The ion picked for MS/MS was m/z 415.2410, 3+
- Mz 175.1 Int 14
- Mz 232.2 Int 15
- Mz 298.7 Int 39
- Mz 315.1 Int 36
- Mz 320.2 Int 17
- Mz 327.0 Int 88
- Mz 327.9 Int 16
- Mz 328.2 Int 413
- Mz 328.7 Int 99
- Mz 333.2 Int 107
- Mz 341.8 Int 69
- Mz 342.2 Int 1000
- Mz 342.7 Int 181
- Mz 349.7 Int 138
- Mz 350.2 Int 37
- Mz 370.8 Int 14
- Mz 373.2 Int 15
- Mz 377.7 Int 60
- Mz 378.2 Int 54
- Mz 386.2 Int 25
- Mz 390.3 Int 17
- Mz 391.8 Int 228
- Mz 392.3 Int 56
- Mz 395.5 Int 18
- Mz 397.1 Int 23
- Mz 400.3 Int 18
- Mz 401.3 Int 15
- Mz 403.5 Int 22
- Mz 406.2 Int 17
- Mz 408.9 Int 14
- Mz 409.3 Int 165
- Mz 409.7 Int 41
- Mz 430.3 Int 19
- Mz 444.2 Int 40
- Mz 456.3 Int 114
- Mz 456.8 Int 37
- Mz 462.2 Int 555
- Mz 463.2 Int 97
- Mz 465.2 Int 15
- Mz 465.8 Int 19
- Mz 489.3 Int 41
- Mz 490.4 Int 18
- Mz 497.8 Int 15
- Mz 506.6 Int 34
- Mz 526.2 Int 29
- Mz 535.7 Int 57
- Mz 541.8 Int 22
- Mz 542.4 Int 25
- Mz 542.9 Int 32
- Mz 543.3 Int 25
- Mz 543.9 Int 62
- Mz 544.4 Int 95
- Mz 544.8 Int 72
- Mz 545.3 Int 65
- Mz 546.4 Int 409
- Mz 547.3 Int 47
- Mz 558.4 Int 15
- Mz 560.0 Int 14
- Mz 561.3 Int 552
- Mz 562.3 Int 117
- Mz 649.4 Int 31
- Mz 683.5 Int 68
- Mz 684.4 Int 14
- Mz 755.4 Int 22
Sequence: (+304.21)-LAGHVETGR - firm
Modifications: a TMTpro tag on the N-terminus
Chemical formula: C47[13C]7H91N15[15N]2O16
Theoretical neutral mass: 1242.7005 Da
Precursor mass error: +0.5 ppm
Protein's organism: Streptomyces formicae
Order not shown by the fragments: L1-A2, T7-R9
Peak annotations:
  315.1 y3-H2O
  333.2 y3
  342.2 b4++
  349.7 y6++
  378.2 y7++
  391.8 b5++
  409.3 p-H2O+++
  444.2 y4-H2O
  456.3 b6++
  462.2 y4
  463.2 y4 isotope
  489.3 b2
  490.4 b2 isotope
  546.4 b3
  547.3 b3 isotope
  561.3 y5
  562.3 y5 isotope
  683.5 b4
  684.4 b4 isotope
  755.4 y7

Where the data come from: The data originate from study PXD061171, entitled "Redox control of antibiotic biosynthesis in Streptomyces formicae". Taxon: Streptomyces formicae. Conditions of this sample: material: whole-cell biomass; medium: SFM agar; time: 5 days growth. Peptides were generated by digestion with trypsin. Recorded with CID fragmentation (instrument: Orbitrap Eclipse). Low-resolution MS/MS; allow 0.5 m/z on fragment masses.